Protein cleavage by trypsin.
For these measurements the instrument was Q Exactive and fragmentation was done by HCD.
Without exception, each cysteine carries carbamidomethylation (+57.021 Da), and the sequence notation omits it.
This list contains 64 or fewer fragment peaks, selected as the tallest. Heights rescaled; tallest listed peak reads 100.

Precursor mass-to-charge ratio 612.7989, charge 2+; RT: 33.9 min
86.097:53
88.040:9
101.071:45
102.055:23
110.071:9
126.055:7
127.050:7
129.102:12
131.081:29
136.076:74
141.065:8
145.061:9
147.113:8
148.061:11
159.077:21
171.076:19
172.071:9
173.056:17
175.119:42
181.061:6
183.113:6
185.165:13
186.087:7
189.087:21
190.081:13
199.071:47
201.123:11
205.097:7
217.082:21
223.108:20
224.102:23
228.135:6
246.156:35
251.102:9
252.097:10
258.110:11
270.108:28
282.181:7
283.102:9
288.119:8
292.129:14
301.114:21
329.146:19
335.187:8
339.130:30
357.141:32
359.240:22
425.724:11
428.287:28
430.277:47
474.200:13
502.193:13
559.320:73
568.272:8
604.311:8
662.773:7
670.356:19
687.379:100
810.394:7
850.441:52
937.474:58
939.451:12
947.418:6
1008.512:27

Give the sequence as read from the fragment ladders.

Precursor m/z 612.7989, charge 2+, neutral mass 1223.583 Da.

From the C-terminus, the y series, with water plus one proton (19.018) as its origin:
y1 175.119: +156.101 = R
y2 246.156: +71.037 = A
y3 359.240: +113.084 = L/I
y4 430.277: +71.037 = A
y5 559.320: +129.043 = E
y6 687.379: +128.059 = Q
y7 850.441: +163.062 = Y
y8 937.474: +87.033 = S
y9 1008.512: +71.038 = A
Remainder from the last y ion to MH+: 216.08 = maybe D + T, or E + S; order not shown

b ions in order from the N-terminus, measured from a proton (1.007):
b2 217.082: +216.075 = maybe D + T, or E + S; order not shown
b3 288.119: +71.037 = A

Combined: [216.075]ASYQEALAR. These steps give only the mass of each gap. L stands for leucine or isoleucine, which have the same mass.

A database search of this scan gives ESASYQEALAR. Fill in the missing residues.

216.075 = ES (calculated 216.075)
Total: 1223.578 Da calculated, 1223.583 Da from the precursor.

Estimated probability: 0.99
Peaks accounted for:
| m/z | ion |
|---|---|
| 687.379 | y6 |
| 136.076 | immonium Y |
| 559.320 | y5 |
| 937.474 | y8 |
| 86.097 | immonium L/I |
| 850.441 | y7 |
| 430.277 | y4 |
| 199.071 | b2-H2O |
| 101.071 | immonium Q |
| 175.119 | y1 |
| 246.156 | y2 |
| 357.141 | b4-H2O |
| 131.081 | int(SA-CO) |
| 270.108 | b3-H2O |
| 1008.512 | y9 |
| 102.055 | a1 |
| 359.240 | y3 |
| 159.077 | int(SA) |
| 217.082 | b2 |
| 189.087 | a2 |
| 223.108 | int(SY-CO) |
| 329.146 | int(QEA) |
| 670.356 | y6-NH3 |
| 292.129 | int(YQ) |
| 425.724 | y7++ |
| 258.110 | int(QE) |
| 251.102 | int(SY) |
| 288.119 | b3 |
| 141.065 | int(SA-H2O) |
| 335.187 | y6-H2O++ |